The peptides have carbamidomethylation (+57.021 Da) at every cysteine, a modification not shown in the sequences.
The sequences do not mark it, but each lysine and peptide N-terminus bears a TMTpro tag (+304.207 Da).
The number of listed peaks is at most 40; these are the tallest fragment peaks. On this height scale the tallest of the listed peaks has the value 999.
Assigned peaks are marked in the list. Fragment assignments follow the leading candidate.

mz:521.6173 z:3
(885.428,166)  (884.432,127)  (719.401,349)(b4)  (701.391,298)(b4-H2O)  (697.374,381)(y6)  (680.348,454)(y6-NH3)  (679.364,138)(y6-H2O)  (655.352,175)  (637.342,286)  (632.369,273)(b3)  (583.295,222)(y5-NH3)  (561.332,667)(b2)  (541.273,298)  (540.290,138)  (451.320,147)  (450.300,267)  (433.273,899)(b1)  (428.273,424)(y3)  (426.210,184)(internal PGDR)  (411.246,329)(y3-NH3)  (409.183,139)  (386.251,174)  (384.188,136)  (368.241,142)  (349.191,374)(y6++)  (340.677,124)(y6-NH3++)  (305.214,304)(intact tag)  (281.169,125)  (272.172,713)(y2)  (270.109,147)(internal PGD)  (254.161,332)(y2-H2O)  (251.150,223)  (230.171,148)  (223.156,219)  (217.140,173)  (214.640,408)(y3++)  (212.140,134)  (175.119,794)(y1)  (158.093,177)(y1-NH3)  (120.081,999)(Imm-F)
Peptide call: QQASFPGDRPR, probability 0.99
Monoisotopic mass: 1561.8286 Da | Precursor error: +1.0 ppm | Backbone bonds with an ion: 8 of 10 | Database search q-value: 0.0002 | Precursor neutral mass: 1561.830 Da

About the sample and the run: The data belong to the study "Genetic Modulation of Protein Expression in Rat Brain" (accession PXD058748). In terms of species, the sample is from Rattus norvegicus. Experimental condition: material: whole brain. Enzyme used for proteolysis: trypsin. Instrument: Orbitrap Fusion; fragmentation: HCD.